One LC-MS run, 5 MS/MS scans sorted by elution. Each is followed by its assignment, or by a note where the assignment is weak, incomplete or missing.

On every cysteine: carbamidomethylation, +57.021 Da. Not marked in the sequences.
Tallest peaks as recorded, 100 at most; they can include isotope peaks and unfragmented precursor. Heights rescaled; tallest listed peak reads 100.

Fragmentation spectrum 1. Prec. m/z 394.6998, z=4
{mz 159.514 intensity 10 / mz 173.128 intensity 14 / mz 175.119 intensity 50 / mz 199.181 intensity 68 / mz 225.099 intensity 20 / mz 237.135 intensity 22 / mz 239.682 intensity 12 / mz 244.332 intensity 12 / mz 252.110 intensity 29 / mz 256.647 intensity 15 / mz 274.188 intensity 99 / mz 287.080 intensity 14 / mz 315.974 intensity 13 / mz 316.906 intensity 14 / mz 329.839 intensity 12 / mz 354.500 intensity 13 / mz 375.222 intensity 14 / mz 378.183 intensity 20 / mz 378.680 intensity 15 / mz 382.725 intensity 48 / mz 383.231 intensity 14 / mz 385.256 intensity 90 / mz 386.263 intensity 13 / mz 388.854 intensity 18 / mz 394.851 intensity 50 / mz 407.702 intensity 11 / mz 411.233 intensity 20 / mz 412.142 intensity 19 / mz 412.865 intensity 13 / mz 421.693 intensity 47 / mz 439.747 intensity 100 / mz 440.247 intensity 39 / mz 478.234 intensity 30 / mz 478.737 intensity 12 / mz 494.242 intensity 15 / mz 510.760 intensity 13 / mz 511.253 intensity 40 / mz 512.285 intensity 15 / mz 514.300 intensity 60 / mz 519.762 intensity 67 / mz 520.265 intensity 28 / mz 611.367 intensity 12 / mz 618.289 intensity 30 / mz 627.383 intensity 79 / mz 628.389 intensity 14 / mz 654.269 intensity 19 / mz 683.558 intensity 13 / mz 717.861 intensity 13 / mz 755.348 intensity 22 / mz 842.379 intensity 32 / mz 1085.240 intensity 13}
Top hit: unknown
Neutral mass: 1574.770 Da

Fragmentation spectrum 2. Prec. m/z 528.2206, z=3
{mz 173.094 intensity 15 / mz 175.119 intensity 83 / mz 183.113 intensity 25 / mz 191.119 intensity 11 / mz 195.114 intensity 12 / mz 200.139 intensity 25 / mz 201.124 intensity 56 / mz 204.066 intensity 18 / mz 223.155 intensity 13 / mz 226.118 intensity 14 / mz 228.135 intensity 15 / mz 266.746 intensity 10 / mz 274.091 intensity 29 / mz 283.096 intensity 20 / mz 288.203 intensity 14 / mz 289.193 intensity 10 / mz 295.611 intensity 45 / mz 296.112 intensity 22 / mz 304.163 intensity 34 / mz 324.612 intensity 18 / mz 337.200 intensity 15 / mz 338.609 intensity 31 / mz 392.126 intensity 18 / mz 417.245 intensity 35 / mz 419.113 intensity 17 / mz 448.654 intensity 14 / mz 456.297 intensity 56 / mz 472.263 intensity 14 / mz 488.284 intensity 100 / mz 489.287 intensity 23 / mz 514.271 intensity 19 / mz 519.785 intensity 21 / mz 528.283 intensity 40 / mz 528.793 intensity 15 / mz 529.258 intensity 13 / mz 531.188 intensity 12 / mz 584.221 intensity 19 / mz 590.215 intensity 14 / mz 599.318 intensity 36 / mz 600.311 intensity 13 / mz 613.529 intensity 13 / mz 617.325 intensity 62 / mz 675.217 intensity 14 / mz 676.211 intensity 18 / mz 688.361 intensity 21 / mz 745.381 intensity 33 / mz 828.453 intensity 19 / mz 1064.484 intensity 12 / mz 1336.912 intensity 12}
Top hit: no peptide assigned
Neutral mass: 1581.640 Da

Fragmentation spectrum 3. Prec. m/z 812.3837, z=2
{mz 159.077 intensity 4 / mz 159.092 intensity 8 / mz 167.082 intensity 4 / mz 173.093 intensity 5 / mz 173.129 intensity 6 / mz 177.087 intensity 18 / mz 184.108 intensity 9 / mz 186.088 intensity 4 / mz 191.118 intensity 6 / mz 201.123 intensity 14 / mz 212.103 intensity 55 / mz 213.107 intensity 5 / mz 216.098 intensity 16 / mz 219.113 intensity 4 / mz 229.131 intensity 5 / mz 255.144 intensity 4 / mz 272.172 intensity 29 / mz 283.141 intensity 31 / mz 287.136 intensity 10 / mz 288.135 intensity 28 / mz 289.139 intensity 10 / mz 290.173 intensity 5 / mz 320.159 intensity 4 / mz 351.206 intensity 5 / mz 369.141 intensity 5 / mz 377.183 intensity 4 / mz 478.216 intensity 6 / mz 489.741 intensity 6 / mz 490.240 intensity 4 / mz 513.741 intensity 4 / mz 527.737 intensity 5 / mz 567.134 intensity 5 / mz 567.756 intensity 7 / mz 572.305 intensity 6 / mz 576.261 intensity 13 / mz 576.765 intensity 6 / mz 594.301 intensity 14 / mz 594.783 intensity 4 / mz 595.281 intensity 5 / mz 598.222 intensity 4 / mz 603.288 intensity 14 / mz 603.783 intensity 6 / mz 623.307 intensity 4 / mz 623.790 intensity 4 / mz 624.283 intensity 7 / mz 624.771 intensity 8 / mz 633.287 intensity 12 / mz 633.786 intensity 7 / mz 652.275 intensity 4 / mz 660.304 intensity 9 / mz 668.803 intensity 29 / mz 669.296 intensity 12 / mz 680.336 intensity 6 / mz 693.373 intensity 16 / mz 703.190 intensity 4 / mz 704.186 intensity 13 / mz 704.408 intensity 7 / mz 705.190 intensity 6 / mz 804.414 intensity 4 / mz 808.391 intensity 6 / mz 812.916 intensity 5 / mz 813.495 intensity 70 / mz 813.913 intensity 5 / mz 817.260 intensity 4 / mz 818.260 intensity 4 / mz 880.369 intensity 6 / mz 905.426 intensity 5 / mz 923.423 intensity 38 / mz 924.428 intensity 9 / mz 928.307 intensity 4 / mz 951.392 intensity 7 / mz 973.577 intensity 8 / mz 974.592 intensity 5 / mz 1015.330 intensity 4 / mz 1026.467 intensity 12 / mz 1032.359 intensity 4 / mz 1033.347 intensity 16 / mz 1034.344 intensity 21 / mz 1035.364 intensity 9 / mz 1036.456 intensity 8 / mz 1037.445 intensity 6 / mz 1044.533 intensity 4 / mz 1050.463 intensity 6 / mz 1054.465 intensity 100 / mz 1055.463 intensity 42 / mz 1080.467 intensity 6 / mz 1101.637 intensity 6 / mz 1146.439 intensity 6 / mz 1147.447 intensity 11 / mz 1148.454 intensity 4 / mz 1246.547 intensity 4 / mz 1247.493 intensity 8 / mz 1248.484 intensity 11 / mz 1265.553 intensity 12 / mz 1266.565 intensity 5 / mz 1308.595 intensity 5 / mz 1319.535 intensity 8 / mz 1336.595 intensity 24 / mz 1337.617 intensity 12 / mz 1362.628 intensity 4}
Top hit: no peptide assigned
Neutral mass: 1622.753 Da

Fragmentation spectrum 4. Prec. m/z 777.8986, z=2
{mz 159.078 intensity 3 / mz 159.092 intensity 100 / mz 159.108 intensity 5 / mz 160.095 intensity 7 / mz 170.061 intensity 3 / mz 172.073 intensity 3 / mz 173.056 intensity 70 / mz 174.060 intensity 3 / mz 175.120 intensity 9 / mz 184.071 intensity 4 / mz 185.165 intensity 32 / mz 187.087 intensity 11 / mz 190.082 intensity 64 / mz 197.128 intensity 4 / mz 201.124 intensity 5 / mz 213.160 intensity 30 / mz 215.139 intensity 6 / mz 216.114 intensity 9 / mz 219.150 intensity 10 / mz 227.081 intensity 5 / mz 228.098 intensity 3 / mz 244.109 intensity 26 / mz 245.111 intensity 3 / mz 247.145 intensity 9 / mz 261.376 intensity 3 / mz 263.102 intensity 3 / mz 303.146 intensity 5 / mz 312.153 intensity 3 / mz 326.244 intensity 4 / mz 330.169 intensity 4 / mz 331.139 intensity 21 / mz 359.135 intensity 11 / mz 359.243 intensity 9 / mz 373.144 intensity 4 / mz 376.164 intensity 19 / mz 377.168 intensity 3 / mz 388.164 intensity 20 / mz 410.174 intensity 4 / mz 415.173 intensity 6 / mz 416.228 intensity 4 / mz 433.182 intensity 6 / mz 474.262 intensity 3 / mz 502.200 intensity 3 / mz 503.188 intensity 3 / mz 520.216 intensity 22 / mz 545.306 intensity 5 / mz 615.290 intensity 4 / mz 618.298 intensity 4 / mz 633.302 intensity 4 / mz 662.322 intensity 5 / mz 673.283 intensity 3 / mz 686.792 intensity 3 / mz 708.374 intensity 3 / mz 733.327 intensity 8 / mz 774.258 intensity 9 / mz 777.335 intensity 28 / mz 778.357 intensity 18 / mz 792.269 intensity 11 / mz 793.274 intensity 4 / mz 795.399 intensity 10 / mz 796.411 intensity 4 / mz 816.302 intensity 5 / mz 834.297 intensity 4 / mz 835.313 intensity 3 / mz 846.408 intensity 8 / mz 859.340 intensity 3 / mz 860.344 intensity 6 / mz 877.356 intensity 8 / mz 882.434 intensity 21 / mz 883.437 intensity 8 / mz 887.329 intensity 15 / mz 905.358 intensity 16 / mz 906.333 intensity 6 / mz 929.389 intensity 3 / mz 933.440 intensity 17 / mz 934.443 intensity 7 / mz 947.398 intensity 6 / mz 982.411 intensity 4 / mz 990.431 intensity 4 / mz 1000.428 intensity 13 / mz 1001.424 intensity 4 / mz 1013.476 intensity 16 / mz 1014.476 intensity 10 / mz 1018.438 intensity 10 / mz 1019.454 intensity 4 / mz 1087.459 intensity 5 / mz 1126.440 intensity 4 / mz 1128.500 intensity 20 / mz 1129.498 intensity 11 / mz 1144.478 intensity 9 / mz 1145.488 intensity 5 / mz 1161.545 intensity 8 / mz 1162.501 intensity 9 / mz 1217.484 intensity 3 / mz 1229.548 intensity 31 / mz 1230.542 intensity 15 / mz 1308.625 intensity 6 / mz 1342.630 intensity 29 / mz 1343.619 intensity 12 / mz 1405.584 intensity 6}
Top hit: no confident match
Neutral mass: 1553.783 Da

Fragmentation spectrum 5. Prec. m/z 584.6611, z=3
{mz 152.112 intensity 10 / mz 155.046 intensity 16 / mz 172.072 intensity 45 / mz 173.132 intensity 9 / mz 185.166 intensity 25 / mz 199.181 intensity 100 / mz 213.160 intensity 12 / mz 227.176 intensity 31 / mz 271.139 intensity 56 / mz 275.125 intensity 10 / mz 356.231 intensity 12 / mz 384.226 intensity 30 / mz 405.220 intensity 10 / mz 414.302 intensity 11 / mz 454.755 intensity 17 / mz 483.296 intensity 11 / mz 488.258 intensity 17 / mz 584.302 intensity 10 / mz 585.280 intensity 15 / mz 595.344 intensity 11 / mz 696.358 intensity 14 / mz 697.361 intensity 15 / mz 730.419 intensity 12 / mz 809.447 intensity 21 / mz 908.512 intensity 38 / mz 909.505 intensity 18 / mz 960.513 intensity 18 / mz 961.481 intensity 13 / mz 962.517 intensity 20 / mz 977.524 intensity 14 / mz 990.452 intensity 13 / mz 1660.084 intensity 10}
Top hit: not identified
Neutral mass: 1750.961 Da

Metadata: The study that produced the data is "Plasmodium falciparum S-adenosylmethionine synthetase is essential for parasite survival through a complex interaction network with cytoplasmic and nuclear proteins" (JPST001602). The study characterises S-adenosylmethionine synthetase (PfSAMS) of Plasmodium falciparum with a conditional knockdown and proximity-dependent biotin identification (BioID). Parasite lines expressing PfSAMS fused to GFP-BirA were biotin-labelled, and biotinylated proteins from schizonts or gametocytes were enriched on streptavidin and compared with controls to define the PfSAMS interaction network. Sample conditions: organism: Plasmodium falciparum; strain: NF54; extract: streptavidin pull-down of biotinylated proteins; method: nanoLC-MS/MS Orbitrap Exploris 480 DDA positive mode. Protease for the digest: trypsin. The spectra were recorded with HCD fragmentation.